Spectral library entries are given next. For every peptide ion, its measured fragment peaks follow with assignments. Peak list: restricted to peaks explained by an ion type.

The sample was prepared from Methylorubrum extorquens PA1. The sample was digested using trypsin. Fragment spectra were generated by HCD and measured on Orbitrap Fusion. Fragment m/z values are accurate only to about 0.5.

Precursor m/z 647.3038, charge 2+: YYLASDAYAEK
147.1 4 y(1)
299.1 100 a(2)
327.1 47 b(2)
347.1 9 y(3)
510.3 7 y(4)
581.4 9 y(5)
638.6 11 p-H2O++
696.4 5 y(6)
783.3 21 y(7)
854.5 40 y(8)
855.5 10 y(8) M+1
967.5 34 y(9)
968.5 16 y(9) M+1
Confidence in the match: 99%

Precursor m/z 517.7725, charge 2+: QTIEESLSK
129.2 23 y(1)-H2O
147.1 7 y(1)
202.1 3 a(2)
212.1 9 b(2)-H2O
230.1 5 b(2)
234.2 19 y(2)
325.2 3 b(3)-H2O
326.2 4 b(3)-NH3
347.2 3 y(3)
434.2 16 y(4)
435.3 3 y(4) M+1
455.2 4 b(4)-NH3
508.8 100 p-H2O++
545.2 4 y(5)-H2O
563.3 23 y(5)
564.4 3 y(5) M+1
583.2 5 b(5)-H2O
670.3 5 b(6)-H2O
674.4 13 y(6)-H2O
675.6 3 y(6)-H2O M+1
692.4 31 y(6)
693.3 7 y(6) M+1
783.5 2 b(7)-H2O
805.5 15 y(7)
806.7 2 y(7) M+1
870.5 2 b(8)-H2O
Confidence in the match: 99%